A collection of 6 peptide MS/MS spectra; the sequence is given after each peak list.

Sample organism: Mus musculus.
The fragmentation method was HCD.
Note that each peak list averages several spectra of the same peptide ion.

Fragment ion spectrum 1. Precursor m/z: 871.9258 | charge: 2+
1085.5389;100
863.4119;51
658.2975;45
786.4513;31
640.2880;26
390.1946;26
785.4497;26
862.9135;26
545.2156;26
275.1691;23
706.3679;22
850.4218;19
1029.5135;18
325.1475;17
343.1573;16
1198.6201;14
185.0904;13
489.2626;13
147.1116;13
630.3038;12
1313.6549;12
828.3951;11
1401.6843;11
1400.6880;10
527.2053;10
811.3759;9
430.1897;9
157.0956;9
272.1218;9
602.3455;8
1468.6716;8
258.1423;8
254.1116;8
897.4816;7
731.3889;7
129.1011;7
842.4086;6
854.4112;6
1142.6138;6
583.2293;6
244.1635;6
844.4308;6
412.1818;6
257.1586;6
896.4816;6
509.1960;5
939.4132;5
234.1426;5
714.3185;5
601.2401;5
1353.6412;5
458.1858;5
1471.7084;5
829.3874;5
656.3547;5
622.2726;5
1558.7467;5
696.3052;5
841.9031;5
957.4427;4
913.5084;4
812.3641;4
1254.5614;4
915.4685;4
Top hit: SPSASDLPQEELVDQK [99%]
Formula: C73H119N19O30; Source protein: Complement factor I (Cfi, Q61129); Protein positions: 20-35
Annotated peaks: y1-H2O+ = 129.1011, y1+ = 147.1116, a2+ = 157.0956, b2+ = 185.0904, b3-H2O+ = 254.1116, y2-H2O+ = 257.1586, y2-NH3+ = 258.1423, b3+ = 272.1218, y2+ = 275.1691, b4-H2O+ = 325.1475, b4+ = 343.1573, y3+ = 390.1946, b5-H2O+ = 412.1818, b5+ = 430.1897, int PSASD = 458.1858, y4+ = 489.2626, b6-H2O+ = 527.2053, b6+ = 545.2156, y5+ = 602.3455, a7+ = 630.3038, b7-H2O+ = 640.2880, b7+ = 658.2975, y6+ = 731.3889, y15++ = 828.3951, prec-H2O++ = 862.9135, prec-NH3++ = 863.4119, y9+ = 1085.5389, y10+ = 1198.6201, y11+ = 1313.6549, b13+ = 1353.6412, y12+ = 1400.6880, y12+ isotope = 1401.6843, b14+ = 1468.6716, y13+ = 1471.7084, y14+ = 1558.7467

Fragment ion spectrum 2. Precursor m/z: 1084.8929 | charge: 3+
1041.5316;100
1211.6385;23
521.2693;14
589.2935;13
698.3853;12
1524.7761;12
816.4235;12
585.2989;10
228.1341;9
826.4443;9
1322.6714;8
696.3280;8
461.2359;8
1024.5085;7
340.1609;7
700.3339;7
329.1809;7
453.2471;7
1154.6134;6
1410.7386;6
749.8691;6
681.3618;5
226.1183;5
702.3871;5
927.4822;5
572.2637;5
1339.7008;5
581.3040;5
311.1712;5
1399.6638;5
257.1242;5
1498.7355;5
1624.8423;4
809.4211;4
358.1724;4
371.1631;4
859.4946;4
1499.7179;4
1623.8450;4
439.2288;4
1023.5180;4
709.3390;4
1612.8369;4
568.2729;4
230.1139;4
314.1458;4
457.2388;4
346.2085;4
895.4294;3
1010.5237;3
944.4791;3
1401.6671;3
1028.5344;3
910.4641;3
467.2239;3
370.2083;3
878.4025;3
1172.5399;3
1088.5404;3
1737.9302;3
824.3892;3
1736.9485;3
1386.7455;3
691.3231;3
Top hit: NLTQQLQTTC[+57.0215]QTVLVNAQGLPQNIQDQAK [99%]
Formula: C136H230N42O48S; Source protein: Perilipin-2 (Plin2, P43883); Protein positions: 314-342
Annotated peaks: int PQ = 226.1183, b2+ = 228.1341, int TQ = 230.1139, int QQ = 257.1242, b3-H2O+ = 311.1712, int NAQ = 314.1458, b3+ = 329.1809, int PQN = 340.1609, y3+ = 346.2085, int TQQ = 358.1724, int QQL = 370.2083, int NAQG = 371.1631, b4-H2O+ = 439.2288, int LPQN = 453.2471, b4+ = 457.2388, y4+ = 461.2359, y9++ = 521.2693, b5-NH3+ = 568.2729, y5-NH3+ = 572.2637, int PQNIQ = 581.3040, b5+ = 585.2989, y5+ = 589.2935, b6-NH3+ = 681.3618, int PQNIQD = 696.3280, b6+ = 698.3853, y6+ = 702.3871, b7-NH3+ = 809.4211, y7+ = 816.4235, b7+ = 826.4443, b8-NH3+ = 910.4641, b8+ = 927.4822, y8+ = 944.4791, b9-H2O+ = 1010.5237, y9-H2O+ = 1023.5180, y9-NH3+ = 1024.5085, b9+ = 1028.5344, y9+ = 1041.5316, y10+ = 1154.6134, y11+ = 1211.6385, y12-NH3+ = 1322.6714, y12+ = 1339.7008, b12-H2O+ = 1399.6638, y13+ = 1410.7386, b13-H2O+ = 1498.7355, b13-NH3+ = 1499.7179, y14+ = 1524.7761, y15+ = 1623.8450, y15+ isotope = 1624.8423, y16+ = 1736.9485, y16+ isotope = 1737.9302

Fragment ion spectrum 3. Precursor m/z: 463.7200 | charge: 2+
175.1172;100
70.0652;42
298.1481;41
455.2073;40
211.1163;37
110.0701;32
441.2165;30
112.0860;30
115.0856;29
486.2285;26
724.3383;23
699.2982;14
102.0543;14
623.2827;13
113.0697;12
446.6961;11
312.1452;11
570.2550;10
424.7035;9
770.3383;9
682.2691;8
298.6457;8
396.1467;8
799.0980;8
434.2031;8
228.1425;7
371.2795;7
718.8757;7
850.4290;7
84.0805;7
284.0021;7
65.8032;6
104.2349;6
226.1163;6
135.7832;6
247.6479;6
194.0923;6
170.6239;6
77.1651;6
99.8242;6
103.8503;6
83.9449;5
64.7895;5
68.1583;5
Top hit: QVEEEHR [99%]
Formula: C37H59N13O15; Source protein: Golgi integral membrane protein 4 (Golim4, Q8BXA1); Protein positions: 298-304
Annotated peaks: immonium E = 102.0543, immonium H = 110.0701, immonium R-NH3 = 112.0860, y1+ = 175.1172, int EEH = 396.1467, y3+ = 441.2165, prec-NH3++ = 455.2073, y4+ = 570.2550, y5-NH3+ = 682.2691, y5+ = 699.2982

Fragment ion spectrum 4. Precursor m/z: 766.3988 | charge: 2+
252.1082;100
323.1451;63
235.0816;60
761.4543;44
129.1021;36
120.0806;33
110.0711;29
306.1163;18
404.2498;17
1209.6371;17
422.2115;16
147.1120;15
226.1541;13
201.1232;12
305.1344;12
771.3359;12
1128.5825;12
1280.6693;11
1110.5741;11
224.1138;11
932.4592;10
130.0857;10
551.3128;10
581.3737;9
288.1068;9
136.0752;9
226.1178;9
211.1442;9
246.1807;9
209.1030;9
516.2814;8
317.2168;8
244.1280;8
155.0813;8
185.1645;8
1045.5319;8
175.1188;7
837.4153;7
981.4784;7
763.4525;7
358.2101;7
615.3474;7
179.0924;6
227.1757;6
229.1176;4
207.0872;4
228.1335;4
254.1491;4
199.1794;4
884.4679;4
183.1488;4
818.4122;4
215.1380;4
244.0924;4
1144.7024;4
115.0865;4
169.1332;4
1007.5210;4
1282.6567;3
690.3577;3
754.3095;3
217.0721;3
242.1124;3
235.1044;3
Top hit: NHAVSFDPLFSAVK [99%]
Formula: C71H106N18O20; Source protein: N-acetylated-alpha-linked acidic dipeptidase 2 (Naalad2, Q9CZR2); Protein positions: 614-627
Annotated peaks: immonium H = 110.0711, immonium F = 120.0806, y1-H2O+ = 129.1021, y1-NH3+ = 130.0857, y1+ = 147.1120, int PL-CO = 183.1488, int HA = 209.1030, int PL = 211.1442, a2+ = 224.1138, b2-NH3+ = 235.0816, int SF = 235.1044, y2+ = 246.1807, b2+ = 252.1082, b3-H2O+ = 305.1344, b3-NH3+ = 306.1163, y3+ = 317.2168, b3+ = 323.1451, int PLF = 358.2101, y4+ = 404.2498, b4+ = 422.2115, int PLFSA = 516.2814, y5+ = 551.3128, int PLFSAV = 615.3474, b7-NH3+ = 754.3095, y7+ = 761.4543, b7+ = 771.3359, b9+ = 981.4784, y10+ = 1110.5741, y11+ = 1209.6371, y12+ = 1280.6693

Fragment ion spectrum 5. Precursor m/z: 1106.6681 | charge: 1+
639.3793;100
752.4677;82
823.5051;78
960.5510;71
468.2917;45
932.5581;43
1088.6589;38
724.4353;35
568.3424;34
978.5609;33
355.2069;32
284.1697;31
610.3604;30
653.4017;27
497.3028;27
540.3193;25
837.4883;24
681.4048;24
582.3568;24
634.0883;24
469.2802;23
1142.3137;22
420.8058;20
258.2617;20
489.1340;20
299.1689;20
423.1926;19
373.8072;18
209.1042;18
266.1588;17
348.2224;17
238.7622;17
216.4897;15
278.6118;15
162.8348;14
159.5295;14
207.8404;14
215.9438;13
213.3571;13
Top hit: VVAGVAAALAHK [99%]
Formula: C50H87N15O13
Annotated peaks: int AH = 209.1042, y2-H2O+ = 266.1588, y2+ = 284.1697, int AGVA = 299.1689, y3+ = 355.2069, y4+ = 468.2917, b6+ = 497.3028, b7+ = 568.3424, y6+ = 610.3604, b8+ = 639.3793, y7+ = 681.4048, b9+ = 752.4677, b10+ = 823.5051, y9+ = 837.4883, a11+ = 932.5581, b11+ = 960.5510, prec-H2O+ = 1088.6589

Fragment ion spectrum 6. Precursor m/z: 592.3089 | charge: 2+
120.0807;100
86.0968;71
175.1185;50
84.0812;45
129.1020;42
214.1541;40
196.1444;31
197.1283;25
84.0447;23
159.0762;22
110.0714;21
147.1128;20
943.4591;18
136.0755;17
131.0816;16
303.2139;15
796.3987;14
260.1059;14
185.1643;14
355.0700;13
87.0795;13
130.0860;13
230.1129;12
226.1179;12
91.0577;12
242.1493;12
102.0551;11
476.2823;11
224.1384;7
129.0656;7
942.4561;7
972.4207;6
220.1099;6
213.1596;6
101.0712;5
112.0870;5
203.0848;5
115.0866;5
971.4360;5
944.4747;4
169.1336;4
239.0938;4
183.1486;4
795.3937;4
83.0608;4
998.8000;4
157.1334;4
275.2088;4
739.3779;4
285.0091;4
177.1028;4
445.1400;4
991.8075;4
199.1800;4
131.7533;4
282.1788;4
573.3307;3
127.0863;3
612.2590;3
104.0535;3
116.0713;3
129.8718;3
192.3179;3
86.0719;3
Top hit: QIFGFDSNKK [99%]
Formula: C54H82N14O16; Source protein: Dysferlin (Dysf, Q9ESD7); Protein positions: 406-415
Annotated peaks: immonium Q-NH3 = 84.0447, immonium K-NH3 = 84.0812, immonium L/I = 86.0968, a1+ = 101.0712, immonium F = 120.0807, y1-H2O+ = 129.1020, y1-NH3+ = 130.0860, y1+ = 147.1128, a2+ = 214.1541, b2-H2O+ = 224.1384, b2+ = 242.1493, y2+ = 275.2088, y4+ = 476.2823, y8+ = 942.4561